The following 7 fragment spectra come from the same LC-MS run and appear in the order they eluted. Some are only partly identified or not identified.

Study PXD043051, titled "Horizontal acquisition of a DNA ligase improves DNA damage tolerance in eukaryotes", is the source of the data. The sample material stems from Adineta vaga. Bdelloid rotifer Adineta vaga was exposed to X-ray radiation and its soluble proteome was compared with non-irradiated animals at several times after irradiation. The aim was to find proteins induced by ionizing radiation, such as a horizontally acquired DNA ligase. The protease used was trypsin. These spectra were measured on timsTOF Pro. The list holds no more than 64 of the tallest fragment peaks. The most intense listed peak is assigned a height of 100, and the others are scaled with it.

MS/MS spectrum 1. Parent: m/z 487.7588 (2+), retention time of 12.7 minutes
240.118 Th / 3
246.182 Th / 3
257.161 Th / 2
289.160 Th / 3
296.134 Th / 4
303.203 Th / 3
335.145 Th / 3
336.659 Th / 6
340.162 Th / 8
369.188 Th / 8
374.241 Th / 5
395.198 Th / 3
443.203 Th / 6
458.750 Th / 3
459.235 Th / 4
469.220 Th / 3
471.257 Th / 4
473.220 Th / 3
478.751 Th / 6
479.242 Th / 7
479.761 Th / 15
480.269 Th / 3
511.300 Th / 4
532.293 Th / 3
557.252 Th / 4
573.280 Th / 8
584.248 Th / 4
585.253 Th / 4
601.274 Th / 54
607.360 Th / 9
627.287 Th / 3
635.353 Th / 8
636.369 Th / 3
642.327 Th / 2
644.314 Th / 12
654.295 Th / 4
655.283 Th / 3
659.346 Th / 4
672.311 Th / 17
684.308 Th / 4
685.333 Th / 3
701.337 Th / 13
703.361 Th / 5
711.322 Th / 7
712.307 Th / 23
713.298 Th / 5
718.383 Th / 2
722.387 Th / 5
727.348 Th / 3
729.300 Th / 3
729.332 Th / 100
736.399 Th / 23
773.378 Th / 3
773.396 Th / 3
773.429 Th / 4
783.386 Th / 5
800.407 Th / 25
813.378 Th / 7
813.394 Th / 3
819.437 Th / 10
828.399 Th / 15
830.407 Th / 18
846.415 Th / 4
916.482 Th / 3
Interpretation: no peptide assigned

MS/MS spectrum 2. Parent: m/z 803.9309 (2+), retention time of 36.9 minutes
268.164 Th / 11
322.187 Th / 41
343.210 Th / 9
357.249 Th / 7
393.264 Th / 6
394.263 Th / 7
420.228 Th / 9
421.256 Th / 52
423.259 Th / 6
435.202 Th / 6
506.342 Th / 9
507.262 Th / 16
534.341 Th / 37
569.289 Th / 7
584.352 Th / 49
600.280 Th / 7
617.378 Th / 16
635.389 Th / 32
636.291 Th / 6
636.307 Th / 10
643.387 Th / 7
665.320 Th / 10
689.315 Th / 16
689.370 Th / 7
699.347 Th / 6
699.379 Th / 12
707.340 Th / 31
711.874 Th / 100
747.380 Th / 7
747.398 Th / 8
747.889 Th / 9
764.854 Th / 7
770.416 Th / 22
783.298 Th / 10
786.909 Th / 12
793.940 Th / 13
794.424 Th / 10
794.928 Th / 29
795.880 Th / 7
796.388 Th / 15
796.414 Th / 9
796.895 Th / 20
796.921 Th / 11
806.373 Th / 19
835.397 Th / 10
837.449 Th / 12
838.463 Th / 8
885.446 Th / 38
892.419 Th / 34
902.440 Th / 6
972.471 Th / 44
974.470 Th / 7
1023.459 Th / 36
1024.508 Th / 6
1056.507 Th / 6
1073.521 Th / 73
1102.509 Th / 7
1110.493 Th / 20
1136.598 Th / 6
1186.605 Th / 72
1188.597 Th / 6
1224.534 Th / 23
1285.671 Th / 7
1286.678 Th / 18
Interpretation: IAHVLTSDADIQGPR(+14.02)
How sure: fairly high
Chemical formula: C69H115N21O23
Explained peaks:
268.164 Th / 11 (unknown)
322.187 Th / 41 (b3)
343.210 Th / 9 (y3)
357.249 Th / 7 (unknown)
393.264 Th / 6 (a4)
394.263 Th / 7 (unknown)
420.228 Th / 9 (unknown)
421.256 Th / 52 (b4)
423.259 Th / 6 (unknown)
435.202 Th / 6 (unknown)
506.342 Th / 9 (a5)
507.262 Th / 16 (unknown)
534.341 Th / 37 (b5)
569.289 Th / 7 (unknown)
584.352 Th / 49 (y5)
600.280 Th / 7 (unknown)
617.378 Th / 16 (b6-H2O)
635.389 Th / 32 (b6)
636.291 Th / 6 (unknown)
636.307 Th / 10 (unknown)
643.387 Th / 7 (unknown)
665.320 Th / 10 (unknown)
689.315 Th / 16 (unknown)
689.370 Th / 7 (unknown)
699.347 Th / 6 (unknown)
699.379 Th / 12 (y6)
707.340 Th / 31 (unknown)
711.874 Th / 100 (y13++)
747.380 Th / 7 (unknown)
747.398 Th / 8 (unknown)
747.889 Th / 9 (unknown)
764.854 Th / 7 (unknown)
770.416 Th / 22 (y7)
783.298 Th / 10 (unknown)
786.909 Th / 12 (unknown)
793.940 Th / 13 (unknown)
794.424 Th / 10 (unknown)
794.928 Th / 29 (p-H2O++)
795.880 Th / 7 (unknown)
796.388 Th / 15 (unknown)
796.414 Th / 9 (unknown)
796.895 Th / 20 (unknown)
796.921 Th / 11 (unknown)
806.373 Th / 19 (unknown)
835.397 Th / 10 (unknown)
837.449 Th / 12 (b8)
838.463 Th / 8 (unknown)
885.446 Th / 38 (y8)
892.419 Th / 34 (unknown)
902.440 Th / 6 (unknown)
972.471 Th / 44 (y9)
974.470 Th / 7 (unknown)
1023.459 Th / 36 (unknown)
1024.508 Th / 6 (unknown)
1056.507 Th / 6 (unknown)
1073.521 Th / 73 (y10)
1102.509 Th / 7 (unknown)
1110.493 Th / 20 (unknown)
1136.598 Th / 6 (b11)
1186.605 Th / 72 (y11)
1188.597 Th / 6 (unknown)
1224.534 Th / 23 (unknown)
1285.671 Th / 7 (y12)
1286.678 Th / 18 (unknown)

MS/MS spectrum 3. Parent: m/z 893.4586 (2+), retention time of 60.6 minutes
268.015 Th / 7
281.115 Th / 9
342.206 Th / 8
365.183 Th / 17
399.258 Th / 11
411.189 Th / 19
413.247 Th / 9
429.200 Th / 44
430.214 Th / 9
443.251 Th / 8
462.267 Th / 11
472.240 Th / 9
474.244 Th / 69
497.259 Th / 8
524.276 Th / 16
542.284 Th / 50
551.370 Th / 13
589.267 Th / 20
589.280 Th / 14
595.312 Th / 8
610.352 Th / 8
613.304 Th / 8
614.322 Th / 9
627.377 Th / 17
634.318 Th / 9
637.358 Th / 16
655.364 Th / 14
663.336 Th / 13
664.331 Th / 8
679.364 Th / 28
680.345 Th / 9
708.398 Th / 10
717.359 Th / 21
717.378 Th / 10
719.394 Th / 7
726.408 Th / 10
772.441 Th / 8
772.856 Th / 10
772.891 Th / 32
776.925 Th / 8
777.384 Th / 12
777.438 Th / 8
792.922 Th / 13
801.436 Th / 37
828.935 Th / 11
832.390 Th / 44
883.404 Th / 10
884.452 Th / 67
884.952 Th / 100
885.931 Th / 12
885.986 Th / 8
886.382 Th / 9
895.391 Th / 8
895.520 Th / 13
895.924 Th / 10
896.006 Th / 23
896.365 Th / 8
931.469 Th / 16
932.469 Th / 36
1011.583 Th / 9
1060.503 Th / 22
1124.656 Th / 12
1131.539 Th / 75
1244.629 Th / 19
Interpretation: EIADLIAEVDKN(+0.98)GNQR
How sure: high
Chemical formula: C74H124N22O29
Explained peaks:
268.015 Th / 7 (unknown)
281.115 Th / 9 (unknown)
342.206 Th / 8 (int(DLI))
365.183 Th / 17 (unknown)
399.258 Th / 11 (unknown)
411.189 Th / 19 (b4-H2O)
413.247 Th / 9 (unknown)
429.200 Th / 44 (b4)
430.214 Th / 9 (unknown)
443.251 Th / 8 (unknown)
462.267 Th / 11 (unknown)
472.240 Th / 9 (int(EVDK))
474.244 Th / 69 (y4)
497.259 Th / 8 (unknown)
524.276 Th / 16 (b5-H2O)
542.284 Th / 50 (b5)
551.370 Th / 13 (unknown)
589.267 Th / 20 (y5)
589.280 Th / 14 (unknown)
595.312 Th / 8 (unknown)
610.352 Th / 8 (unknown)
613.304 Th / 8 (unknown)
614.322 Th / 9 (unknown)
627.377 Th / 17 (a6)
634.318 Th / 9 (unknown)
637.358 Th / 16 (b6-H2O)
655.364 Th / 14 (b6)
663.336 Th / 13 (unknown)
664.331 Th / 8 (unknown)
679.364 Th / 28 (y12++)
680.345 Th / 9 (unknown)
708.398 Th / 10 (b7-H2O)
717.359 Th / 21 (y6)
717.378 Th / 10 (unknown)
719.394 Th / 7 (unknown)
726.408 Th / 10 (b7)
772.441 Th / 8 (unknown)
772.856 Th / 10 (unknown)
772.891 Th / 32 (unknown)
776.925 Th / 8 (unknown)
777.384 Th / 12 (unknown)
777.438 Th / 8 (unknown)
792.922 Th / 13 (unknown)
801.436 Th / 37 (unknown)
828.935 Th / 11 (y15++)
832.390 Th / 44 (y7)
883.404 Th / 10 (unknown)
884.452 Th / 67 (p-H2O++)
884.952 Th / 100 (p-NH3++)
885.931 Th / 12 (unknown)
885.986 Th / 8 (unknown)
886.382 Th / 9 (unknown)
895.391 Th / 8 (unknown)
895.520 Th / 13 (unknown)
895.924 Th / 10 (unknown)
896.006 Th / 23 (unknown)
896.365 Th / 8 (unknown)
931.469 Th / 16 (y8)
932.469 Th / 36 (unknown)
1011.583 Th / 9 (unknown)
1060.503 Th / 22 (y9)
1124.656 Th / 12 (unknown)
1131.539 Th / 75 (y10)
1244.629 Th / 19 (y11)

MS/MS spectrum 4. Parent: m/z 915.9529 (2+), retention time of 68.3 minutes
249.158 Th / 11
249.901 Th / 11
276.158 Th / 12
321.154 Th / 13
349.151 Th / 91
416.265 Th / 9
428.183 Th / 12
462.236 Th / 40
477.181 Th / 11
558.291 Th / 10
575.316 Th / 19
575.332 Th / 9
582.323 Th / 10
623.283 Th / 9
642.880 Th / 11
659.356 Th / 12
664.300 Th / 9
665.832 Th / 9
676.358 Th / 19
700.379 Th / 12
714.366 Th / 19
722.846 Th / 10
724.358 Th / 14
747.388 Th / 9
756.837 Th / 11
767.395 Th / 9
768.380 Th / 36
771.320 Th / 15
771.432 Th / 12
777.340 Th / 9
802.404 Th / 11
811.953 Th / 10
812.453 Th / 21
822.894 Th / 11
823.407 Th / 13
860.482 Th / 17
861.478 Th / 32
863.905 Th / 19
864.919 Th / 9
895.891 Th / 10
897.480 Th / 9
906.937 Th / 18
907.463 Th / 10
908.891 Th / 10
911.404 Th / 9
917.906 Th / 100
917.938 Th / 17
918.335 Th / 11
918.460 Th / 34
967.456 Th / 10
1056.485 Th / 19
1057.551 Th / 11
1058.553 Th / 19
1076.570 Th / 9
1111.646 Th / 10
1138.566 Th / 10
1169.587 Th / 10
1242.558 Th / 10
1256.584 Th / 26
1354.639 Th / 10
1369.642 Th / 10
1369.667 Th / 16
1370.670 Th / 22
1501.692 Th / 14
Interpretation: NAYILTC(+71.04)NVSLEYEK
How sure: medium
Explained peaks:
249.158 Th / 11 (unknown)
249.901 Th / 11 (unknown)
276.158 Th / 12 (y2)
321.154 Th / 13 (a3)
349.151 Th / 91 (b3)
416.265 Th / 9 (unknown)
428.183 Th / 12 (unknown)
462.236 Th / 40 (b4)
477.181 Th / 11 (unknown)
558.291 Th / 10 (b5-NH3)
575.316 Th / 19 (b5)
575.332 Th / 9 (unknown)
582.323 Th / 10 (unknown)
623.283 Th / 9 (unknown)
642.880 Th / 11 (unknown)
659.356 Th / 12 (unknown)
664.300 Th / 9 (unknown)
665.832 Th / 9 (unknown)
676.358 Th / 19 (b6)
700.379 Th / 12 (unknown)
714.366 Th / 19 (unknown)
722.846 Th / 10 (unknown)
724.358 Th / 14 (unknown)
747.388 Th / 9 (unknown)
756.837 Th / 11 (unknown)
767.395 Th / 9 (unknown)
768.380 Th / 36 (y6)
771.320 Th / 15 (unknown)
771.432 Th / 12 (unknown)
777.340 Th / 9 (unknown)
802.404 Th / 11 (unknown)
811.953 Th / 10 (unknown)
812.453 Th / 21 (unknown)
822.894 Th / 11 (unknown)
823.407 Th / 13 (y13++)
860.482 Th / 17 (unknown)
861.478 Th / 32 (unknown)
863.905 Th / 19 (unknown)
864.919 Th / 9 (unknown)
895.891 Th / 10 (unknown)
897.480 Th / 9 (unknown)
906.937 Th / 18 (p-H2O++)
907.463 Th / 10 (unknown)
908.891 Th / 10 (unknown)
911.404 Th / 9 (unknown)
917.906 Th / 100 (unknown)
917.938 Th / 17 (unknown)
918.335 Th / 11 (unknown)
918.460 Th / 34 (unknown)
967.456 Th / 10 (unknown)
1056.485 Th / 19 (unknown)
1057.551 Th / 11 (unknown)
1058.553 Th / 19 (unknown)
1076.570 Th / 9 (unknown)
1111.646 Th / 10 (unknown)
1138.566 Th / 10 (unknown)
1169.587 Th / 10 (unknown)
1242.558 Th / 10 (unknown)
1256.584 Th / 26 (y10)
1354.639 Th / 10 (unknown)
1369.642 Th / 10 (unknown)
1369.667 Th / 16 (y11)
1370.670 Th / 22 (y11 iso1)
1501.692 Th / 14 (unknown)

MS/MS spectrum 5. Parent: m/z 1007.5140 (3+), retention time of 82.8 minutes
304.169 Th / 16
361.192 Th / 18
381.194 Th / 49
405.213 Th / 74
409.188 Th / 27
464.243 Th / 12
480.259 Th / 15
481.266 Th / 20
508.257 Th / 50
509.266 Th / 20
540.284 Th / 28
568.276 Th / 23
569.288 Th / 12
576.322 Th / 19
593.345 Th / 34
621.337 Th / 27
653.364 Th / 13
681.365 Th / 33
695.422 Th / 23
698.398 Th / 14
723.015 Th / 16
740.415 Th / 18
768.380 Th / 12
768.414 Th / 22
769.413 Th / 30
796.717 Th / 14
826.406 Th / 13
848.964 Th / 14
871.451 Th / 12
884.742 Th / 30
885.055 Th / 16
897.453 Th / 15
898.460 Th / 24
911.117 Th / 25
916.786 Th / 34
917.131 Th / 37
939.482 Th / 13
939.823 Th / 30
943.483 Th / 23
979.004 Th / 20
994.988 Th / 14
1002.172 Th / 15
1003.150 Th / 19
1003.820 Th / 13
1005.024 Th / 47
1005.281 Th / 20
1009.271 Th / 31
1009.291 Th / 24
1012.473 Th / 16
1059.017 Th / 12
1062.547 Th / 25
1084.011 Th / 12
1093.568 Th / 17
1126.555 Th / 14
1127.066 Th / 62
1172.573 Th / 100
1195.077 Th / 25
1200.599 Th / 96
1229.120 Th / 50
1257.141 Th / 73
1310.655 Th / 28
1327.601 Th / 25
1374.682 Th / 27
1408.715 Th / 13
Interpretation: unknown

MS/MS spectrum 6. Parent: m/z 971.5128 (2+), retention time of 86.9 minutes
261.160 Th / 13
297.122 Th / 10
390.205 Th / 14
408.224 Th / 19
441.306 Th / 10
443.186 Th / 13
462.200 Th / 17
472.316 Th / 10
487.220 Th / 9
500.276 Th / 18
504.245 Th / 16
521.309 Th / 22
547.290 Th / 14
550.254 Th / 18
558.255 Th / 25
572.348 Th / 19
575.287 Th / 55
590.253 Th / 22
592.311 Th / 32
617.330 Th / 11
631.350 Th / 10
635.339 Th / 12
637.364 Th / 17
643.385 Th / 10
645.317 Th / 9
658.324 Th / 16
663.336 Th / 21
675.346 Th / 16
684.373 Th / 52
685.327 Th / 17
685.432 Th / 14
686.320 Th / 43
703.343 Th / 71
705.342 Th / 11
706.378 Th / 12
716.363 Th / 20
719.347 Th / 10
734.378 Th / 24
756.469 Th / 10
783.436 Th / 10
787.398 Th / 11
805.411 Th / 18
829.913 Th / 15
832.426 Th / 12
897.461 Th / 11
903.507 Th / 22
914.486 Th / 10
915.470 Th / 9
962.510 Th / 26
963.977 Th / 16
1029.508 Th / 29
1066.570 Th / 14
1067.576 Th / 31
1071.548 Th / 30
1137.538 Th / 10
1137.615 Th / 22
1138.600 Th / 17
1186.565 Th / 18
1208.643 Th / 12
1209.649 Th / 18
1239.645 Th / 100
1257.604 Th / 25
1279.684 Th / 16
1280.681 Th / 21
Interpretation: LGLTN(+0.98)YAAAYC(+57.02)TGLLLAR
How sure: fairly high
Chemical formula: C87H140N22O26S
Explained peaks:
261.160 Th / 13 (unknown)
297.122 Th / 10 (unknown)
390.205 Th / 14 (unknown)
408.224 Th / 19 (unknown)
441.306 Th / 10 (unknown)
443.186 Th / 13 (unknown)
462.200 Th / 17 (unknown)
472.316 Th / 10 (y4)
487.220 Th / 9 (unknown)
500.276 Th / 18 (b5)
504.245 Th / 16 (unknown)
521.309 Th / 22 (unknown)
547.290 Th / 14 (unknown)
550.254 Th / 18 (unknown)
558.255 Th / 25 (unknown)
572.348 Th / 19 (unknown)
575.287 Th / 55 (unknown)
590.253 Th / 22 (unknown)
592.311 Th / 32 (unknown)
617.330 Th / 11 (unknown)
631.350 Th / 10 (y12-H2O++)
635.339 Th / 12 (a6)
637.364 Th / 17 (unknown)
643.385 Th / 10 (unknown)
645.317 Th / 9 (b6-H2O)
658.324 Th / 16 (unknown)
663.336 Th / 21 (b6)
675.346 Th / 16 (unknown)
684.373 Th / 52 (unknown)
685.327 Th / 17 (unknown)
685.432 Th / 14 (unknown)
686.320 Th / 43 (unknown)
703.343 Th / 71 (unknown)
705.342 Th / 11 (unknown)
706.378 Th / 12 (a7)
716.363 Th / 20 (b7-H2O)
719.347 Th / 10 (unknown)
734.378 Th / 24 (b7)
756.469 Th / 10 (unknown)
783.436 Th / 10 (unknown)
787.398 Th / 11 (b8-H2O)
805.411 Th / 18 (b8)
829.913 Th / 15 (y15++)
832.426 Th / 12 (unknown)
897.461 Th / 11 (unknown)
903.507 Th / 22 (y8)
914.486 Th / 10 (unknown)
915.470 Th / 9 (unknown)
962.510 Th / 26 (p-H2O++)
963.977 Th / 16 (unknown)
1029.508 Th / 29 (unknown)
1066.570 Th / 14 (y9)
1067.576 Th / 31 (unknown)
1071.548 Th / 30 (unknown)
1137.538 Th / 10 (unknown)
1137.615 Th / 22 (y10)
1138.600 Th / 17 (unknown)
1186.565 Th / 18 (unknown)
1208.643 Th / 12 (y11)
1209.649 Th / 18 (unknown)
1239.645 Th / 100 (unknown)
1257.604 Th / 25 (unknown)
1279.684 Th / 16 (y12)
1280.681 Th / 21 (y12 iso1)

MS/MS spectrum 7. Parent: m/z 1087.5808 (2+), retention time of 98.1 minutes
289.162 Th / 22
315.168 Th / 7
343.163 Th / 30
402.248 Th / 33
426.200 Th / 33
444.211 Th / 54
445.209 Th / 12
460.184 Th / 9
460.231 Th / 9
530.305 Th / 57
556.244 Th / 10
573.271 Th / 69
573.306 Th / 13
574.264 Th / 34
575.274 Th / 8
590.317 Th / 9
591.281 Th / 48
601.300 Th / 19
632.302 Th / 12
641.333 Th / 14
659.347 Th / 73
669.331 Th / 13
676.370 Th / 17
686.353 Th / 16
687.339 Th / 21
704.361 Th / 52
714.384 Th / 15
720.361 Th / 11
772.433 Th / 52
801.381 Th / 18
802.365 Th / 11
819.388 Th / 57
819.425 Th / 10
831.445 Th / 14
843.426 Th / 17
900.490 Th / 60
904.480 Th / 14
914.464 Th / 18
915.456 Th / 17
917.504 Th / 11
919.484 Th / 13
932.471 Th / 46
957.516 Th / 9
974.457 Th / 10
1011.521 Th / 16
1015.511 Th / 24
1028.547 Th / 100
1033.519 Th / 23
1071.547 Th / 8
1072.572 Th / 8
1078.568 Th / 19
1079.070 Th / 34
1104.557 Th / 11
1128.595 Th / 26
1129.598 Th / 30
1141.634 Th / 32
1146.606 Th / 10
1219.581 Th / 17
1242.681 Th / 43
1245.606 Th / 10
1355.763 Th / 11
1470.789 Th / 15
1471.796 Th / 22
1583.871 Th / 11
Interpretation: no peptide assigned